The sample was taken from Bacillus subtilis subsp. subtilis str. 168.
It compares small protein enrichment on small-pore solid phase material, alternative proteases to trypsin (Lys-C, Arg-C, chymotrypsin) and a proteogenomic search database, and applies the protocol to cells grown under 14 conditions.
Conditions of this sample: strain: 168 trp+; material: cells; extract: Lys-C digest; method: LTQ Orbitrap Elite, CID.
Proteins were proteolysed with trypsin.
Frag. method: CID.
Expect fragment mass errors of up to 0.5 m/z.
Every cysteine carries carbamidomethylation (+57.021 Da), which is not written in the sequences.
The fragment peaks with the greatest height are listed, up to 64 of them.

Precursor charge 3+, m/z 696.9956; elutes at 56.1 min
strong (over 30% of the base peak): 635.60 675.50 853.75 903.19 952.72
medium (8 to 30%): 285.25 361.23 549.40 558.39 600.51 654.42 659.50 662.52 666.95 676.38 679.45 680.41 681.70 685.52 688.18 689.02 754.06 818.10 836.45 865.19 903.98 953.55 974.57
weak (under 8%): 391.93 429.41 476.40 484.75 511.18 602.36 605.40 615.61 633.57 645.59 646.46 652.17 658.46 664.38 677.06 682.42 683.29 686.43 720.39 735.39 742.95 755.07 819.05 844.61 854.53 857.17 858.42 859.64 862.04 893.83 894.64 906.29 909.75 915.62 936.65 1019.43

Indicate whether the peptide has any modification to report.
No, none to report.

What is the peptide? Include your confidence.
- NAVVAKFEDEEHDEDTIK: very strong, 99%

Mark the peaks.
y15²⁺ at 903.19, y16²⁺ at 952.72, y14²⁺ at 853.75, y16³⁺ at 635.60, b15²⁺ at 865.19, y9-H2O²⁺ at 549.40, y13²⁺ at 818.10, y9²⁺ at 558.39, y12²⁺ at 754.06, b12²⁺ at 685.52, y3 at 361.23, b9 at 974.57, b3 at 285.25, y5 at 605.40, y6 at 720.39, b13²⁺ at 742.95, y4 at 476.40, b16²⁺ at 915.62

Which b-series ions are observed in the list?
b3, b9, b12, b13, b15 and b16.

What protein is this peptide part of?
Polyribonucleotide nucleotidyltransferase (pnp, P50849), residues 275 to 292.

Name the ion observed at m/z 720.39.
m/z 720.39 is y6: the last 6 residues (DEDTIK), charge 1+.